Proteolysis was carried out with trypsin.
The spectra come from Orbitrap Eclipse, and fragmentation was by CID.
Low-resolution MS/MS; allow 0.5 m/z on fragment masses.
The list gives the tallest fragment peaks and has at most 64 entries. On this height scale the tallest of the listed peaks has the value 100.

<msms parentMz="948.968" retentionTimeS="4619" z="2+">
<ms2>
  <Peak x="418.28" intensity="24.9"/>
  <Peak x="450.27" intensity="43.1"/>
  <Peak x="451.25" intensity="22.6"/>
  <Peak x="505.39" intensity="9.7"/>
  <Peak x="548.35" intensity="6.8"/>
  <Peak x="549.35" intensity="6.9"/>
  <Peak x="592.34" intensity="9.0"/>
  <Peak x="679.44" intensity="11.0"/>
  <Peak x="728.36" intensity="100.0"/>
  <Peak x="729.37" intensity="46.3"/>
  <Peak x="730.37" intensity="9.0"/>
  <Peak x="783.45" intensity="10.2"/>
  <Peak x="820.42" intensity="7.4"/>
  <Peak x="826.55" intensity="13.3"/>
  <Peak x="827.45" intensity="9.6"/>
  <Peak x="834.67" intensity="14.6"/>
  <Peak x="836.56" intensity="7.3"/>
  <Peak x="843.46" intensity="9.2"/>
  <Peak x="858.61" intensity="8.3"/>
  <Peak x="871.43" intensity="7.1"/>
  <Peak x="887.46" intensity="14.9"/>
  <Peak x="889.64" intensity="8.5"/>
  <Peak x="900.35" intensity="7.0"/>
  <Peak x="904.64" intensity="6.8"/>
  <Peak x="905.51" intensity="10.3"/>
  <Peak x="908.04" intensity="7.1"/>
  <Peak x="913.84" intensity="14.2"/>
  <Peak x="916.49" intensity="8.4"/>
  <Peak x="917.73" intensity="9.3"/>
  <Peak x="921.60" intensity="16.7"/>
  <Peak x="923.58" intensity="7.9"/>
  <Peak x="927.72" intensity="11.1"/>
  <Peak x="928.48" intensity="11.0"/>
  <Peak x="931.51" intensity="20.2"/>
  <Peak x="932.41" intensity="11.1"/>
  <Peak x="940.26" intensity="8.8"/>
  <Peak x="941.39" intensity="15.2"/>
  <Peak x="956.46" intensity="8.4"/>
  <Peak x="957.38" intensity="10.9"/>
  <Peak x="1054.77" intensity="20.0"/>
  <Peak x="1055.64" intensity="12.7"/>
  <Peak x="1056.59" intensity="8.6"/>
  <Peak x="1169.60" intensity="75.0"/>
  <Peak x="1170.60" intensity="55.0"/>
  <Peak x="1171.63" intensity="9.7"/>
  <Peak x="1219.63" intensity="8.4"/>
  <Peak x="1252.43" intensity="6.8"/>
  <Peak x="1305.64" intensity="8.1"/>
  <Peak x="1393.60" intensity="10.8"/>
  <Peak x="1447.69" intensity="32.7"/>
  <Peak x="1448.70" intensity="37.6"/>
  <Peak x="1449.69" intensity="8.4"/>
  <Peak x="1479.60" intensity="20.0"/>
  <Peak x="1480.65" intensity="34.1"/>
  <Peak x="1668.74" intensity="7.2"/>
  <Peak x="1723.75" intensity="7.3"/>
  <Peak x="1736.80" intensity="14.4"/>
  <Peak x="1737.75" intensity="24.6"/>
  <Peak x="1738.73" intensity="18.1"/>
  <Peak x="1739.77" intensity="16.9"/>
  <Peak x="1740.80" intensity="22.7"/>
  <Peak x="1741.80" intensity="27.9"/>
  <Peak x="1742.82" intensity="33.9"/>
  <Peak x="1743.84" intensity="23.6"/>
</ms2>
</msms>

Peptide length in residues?
Residue count: 13.

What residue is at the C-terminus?
Arginine, R.

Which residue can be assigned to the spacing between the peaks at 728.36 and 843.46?
The gap comes to 115.10. The residue that fits is aspartate (D), residue mass 115.03.

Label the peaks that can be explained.
450.27 is y3+, 728.36 is y5+, 843.46 is y6+, 956.46 is y7+, 1305.64 is y10+, 1479.60 is y12+, 418.28 is b1+, 505.39 is b2+, 592.34 is b3+, 679.44 is b4+, 826.55 is b5+, 941.39 is b6+, 1169.60 is b8+, 1447.69 is b10+, 548.35 is y4-NH3+, 923.58 is b6-H2O+, 940.26 is parent-H2O++, 729.37 is y5+ isotope, 1170.60 is b8+ isotope

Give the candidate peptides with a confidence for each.
[+304.2071]-LSSSFDLDYDFQR (0.99)

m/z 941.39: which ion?
m/z 941.39: b6+, the first 6 residues (LSSSFD), charge 1+.

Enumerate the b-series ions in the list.
b1, b2, b3, b4, b5, b6, b8 and b10.